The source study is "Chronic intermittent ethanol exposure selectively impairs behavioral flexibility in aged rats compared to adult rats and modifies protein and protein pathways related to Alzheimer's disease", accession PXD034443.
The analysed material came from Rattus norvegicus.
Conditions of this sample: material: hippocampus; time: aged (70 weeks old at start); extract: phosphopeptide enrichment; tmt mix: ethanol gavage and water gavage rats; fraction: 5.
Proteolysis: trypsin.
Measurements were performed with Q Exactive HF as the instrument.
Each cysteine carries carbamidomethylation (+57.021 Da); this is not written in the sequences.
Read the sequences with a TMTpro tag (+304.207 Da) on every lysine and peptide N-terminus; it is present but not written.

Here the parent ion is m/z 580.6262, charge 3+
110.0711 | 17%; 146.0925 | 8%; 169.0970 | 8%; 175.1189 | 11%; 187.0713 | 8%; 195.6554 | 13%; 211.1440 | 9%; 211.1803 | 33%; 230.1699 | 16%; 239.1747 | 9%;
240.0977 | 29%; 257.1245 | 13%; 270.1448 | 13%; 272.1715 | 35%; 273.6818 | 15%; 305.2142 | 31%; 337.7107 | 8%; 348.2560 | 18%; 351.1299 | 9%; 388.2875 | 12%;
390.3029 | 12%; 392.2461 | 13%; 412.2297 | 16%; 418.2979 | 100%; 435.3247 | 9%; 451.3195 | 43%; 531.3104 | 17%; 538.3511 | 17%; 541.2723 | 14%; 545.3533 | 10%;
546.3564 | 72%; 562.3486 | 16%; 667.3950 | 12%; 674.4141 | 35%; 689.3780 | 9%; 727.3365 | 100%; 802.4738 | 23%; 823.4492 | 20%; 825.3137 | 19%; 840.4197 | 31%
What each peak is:
175.1189 y1+ +R
272.1715 y2+ +P
825.3137 y7+
418.2979 b1+ +I
546.3564 b2+ +Q
674.4141 b3+ +Q
802.4738 b4+ +Q
412.2297 y4-H3PO4+
541.2723 y5-H3PO4+
727.3365 y7-H3PO4+
840.4197 y8-H3PO4+
390.3029 a1+
187.0713 internal GE
257.1245 internal QQ
305.2142 whole tag
Sequences that fit:
1) IQQQLGEEAS(ph)PR - 0.99
PTMs: phosphorylation on S10 | Calculated mass: 1738.8576 Da | Error: -0.5 ppm | Intensity explained: 58% | Bond coverage: 7 of 11 | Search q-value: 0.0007 | Observed mass: 1738.857 Da